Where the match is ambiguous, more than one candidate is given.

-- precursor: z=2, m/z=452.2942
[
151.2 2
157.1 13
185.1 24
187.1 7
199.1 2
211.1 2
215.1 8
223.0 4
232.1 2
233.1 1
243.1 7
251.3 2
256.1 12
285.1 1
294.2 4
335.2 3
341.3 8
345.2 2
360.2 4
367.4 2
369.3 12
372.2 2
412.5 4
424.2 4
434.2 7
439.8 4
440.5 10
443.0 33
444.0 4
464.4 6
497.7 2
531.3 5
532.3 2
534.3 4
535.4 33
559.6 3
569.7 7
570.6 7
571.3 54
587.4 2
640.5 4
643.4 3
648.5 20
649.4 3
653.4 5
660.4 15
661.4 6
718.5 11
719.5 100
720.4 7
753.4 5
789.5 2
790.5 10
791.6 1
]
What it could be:
1) LAALAEALK(+4.03), almost certain
Modifications: a SILAC label on K9
Chemical formula: C41H70[2H]4N10O12
Precursor mass error: -0.0 ppm
Share of listed intensity explained: 62%
Bond coverage: 8 of 8
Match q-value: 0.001
Source protein: Protein SHQ1 homolog (SHQ1, Q6PI26)
Protein's organism: Homo sapiens
Residues whose order the peaks leave open: none
Fragment assignments: 719.5 y7, 443.0 precursor-H2O²⁺, 535.4 y5, 185.1 b2, 648.5 y6, 157.1 a2, 256.1 b3, 369.3 b4, 440.5 b5, 790.5 y8, 341.3 a4, 720.4 y7 isotope, 464.4 y4, 753.4 b8, 360.2 y7²⁺, 640.5 b7, 335.2 y3, 649.4 y6 isotope, 151.2 y1, 791.6 y8 isotope

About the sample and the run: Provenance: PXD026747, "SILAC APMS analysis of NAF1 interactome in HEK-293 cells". Taxonomy: Homo sapiens. Conditions of this sample: strain: Flp-In T-REx 293; material: cells; time: 3 h induction. Proteolysis was carried out with trypsin. MS/MS acquired on LTQ Orbitrap Elite. Fragment m/z values are accurate only to about 0.5.